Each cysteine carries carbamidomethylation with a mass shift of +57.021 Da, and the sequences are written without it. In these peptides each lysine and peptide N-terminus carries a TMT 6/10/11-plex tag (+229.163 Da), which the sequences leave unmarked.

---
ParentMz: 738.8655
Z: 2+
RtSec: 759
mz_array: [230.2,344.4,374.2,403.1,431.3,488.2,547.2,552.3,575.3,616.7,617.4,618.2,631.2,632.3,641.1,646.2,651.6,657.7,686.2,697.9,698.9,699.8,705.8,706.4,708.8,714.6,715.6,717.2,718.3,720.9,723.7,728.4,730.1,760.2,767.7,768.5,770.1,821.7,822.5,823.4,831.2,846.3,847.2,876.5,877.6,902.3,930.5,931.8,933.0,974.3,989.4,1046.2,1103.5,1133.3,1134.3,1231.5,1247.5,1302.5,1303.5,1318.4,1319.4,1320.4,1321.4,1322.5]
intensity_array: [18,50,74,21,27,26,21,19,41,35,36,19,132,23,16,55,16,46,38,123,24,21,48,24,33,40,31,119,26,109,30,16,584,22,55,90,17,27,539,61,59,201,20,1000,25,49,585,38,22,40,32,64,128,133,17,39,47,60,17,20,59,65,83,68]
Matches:
#1 NSGSAAEQEQAR - firm
Mods: only the fixed ones
Elemental formula: C55[13C]4H98N19[15N]O24
Calculated mass: 1475.7167 Da
Precursor error: -0.2 ppm
Explained intensity: 33%
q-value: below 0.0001
Protein match: Metal transporter CNNM1 (Cnnm1, Q0GA42)
Protein's organism: Mus musculus
Order not fixed by the main ion series: S2-G3
Identified fragments: y3 at 374.2; y5 at 631.2; y6 at 760.2; y8 at 902.3; y9 at 989.4; y11 at 1133.3; b3 at 488.2; b4 at 575.3; b5 at 646.2; b6 at 717.2; b7 at 846.3; b8 at 974.3; b9 at 1103.5; b10 at 1231.5; b11 at 1302.5; a2 at 403.1; a4 at 547.2; p-H2O²⁺ at 730.1; y5 M+1 at 632.3; b6 M+1 at 718.3; b7 M+1 at 847.2; y11 M+1 at 1134.3; b11 M+1 at 1303.5

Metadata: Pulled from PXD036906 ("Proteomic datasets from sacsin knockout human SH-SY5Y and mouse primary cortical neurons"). The biological source of the sample is Mus musculus. Digest: trypsin. How were the ions fragmented? By CID. The fragment scans are low resolution (about ±0.5 m/z).